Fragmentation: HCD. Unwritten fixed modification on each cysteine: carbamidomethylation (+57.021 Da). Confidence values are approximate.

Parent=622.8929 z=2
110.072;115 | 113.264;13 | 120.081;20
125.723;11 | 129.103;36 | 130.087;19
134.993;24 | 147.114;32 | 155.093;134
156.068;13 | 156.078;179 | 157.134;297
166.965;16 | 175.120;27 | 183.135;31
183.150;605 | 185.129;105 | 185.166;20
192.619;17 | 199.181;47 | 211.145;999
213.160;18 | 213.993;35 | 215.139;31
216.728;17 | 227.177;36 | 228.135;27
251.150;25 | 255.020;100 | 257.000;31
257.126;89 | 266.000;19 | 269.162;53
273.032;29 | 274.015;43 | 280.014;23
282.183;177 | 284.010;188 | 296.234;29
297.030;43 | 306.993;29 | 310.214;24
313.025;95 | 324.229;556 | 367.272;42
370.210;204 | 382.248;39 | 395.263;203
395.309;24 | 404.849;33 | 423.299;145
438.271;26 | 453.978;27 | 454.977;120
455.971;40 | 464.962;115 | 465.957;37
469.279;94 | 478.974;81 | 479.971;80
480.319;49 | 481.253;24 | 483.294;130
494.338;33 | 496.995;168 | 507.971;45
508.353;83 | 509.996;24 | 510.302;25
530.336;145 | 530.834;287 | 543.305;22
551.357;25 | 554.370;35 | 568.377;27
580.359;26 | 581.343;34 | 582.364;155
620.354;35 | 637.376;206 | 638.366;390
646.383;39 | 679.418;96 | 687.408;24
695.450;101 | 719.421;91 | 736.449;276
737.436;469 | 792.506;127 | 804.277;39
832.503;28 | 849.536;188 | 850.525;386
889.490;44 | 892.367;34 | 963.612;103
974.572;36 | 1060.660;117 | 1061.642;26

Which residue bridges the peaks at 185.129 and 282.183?
Observed difference: 97.054. Matching residue: proline (P). Residue mass: 97.053.

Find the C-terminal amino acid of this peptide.
Histidine, H.

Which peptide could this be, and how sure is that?
ALPLIVGAQLIH
Posterior probability: 0.99

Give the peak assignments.
110.072 [imm H] | 156.078 [y1] | 157.134 [a2] | 185.129 [b2] | 228.135 [internal VGA] | 251.150 [y2-H2O] | 257.126 [internal GAQ] | 269.162 [y2] | 282.183 [b3] | 324.229 [internal LPL] | 367.272 [a4] | 370.210 [internal GAQL] | 382.248 [y3] | 395.263 [b4] | 423.299 [internal PLIV] | 480.319 [internal PLIVG] | 508.353 [b5] | 510.302 [y4] | 530.834 [y10++] | 551.357 [internal PLIVGA] | 581.343 [y5] | 638.366 [y6] | 737.436 [y7] | 850.525 [y8] | 963.612 [y9] | 1060.660 [y10]

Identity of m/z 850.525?
The annotation at m/z 850.525 is y8, which stands for the last 8 residues (IVGAQLIH), charge 1+.

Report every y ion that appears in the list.
y1, y2, y3, y4, y5, y6, y7, y8, y9 and y10.

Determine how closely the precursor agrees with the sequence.
Compared with the calculated m/z (622.8899), the error amounts to +4.8 ppm.